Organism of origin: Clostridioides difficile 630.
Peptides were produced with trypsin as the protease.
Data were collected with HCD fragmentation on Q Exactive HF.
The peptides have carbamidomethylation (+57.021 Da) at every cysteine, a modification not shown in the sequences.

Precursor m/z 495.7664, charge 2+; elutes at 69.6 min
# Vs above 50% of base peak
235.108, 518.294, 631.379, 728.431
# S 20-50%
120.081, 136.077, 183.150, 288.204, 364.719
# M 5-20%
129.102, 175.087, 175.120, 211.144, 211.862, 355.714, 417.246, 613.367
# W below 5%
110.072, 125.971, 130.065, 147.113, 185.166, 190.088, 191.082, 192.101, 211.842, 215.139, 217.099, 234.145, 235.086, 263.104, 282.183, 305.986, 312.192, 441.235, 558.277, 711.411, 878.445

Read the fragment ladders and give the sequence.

The 2+ precursor ion, m/z 495.7664, has neutral mass 989.518 Da.

y ions read from the C-terminal end; the starting point is water plus a proton (19.018):
y1 175.120: +156.102 = R
y2 288.204: +113.084 = L/I
y3 417.246: +129.042 = E
y4 518.294: +101.048 = T
y5 631.379: +113.085 = L/I
y6 728.431: +97.052 = P
Mass difference, last y ion to MH+: 262.09 = a gap, perhaps D + F, or M + M

These singly charged ions give only part of the sequence: <gap 262.09>PLTELR. Mass does not tell L from I, so L stands for either.

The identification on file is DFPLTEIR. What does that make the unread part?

DF accounts for the 262.09 gap (calc. 262.095).
Calculated mass 989.518 Da; observed 989.518 Da.

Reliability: 0.99
Assigned peaks: 728.431 y6; 235.108 a2; 518.294 y4; 631.379 y5; 183.150 int. PL-CO; 364.719 y6++; 288.204 y2; 120.081 imm(F); 211.144 int. PL; 355.714 y6-H2O++; 175.120 y1; 613.367 y5-H2O; 417.246 y3; 263.104 b2; 441.235 int. PLTE; 711.411 y6-NH3; 215.139 int. LT; 312.192 int. PLT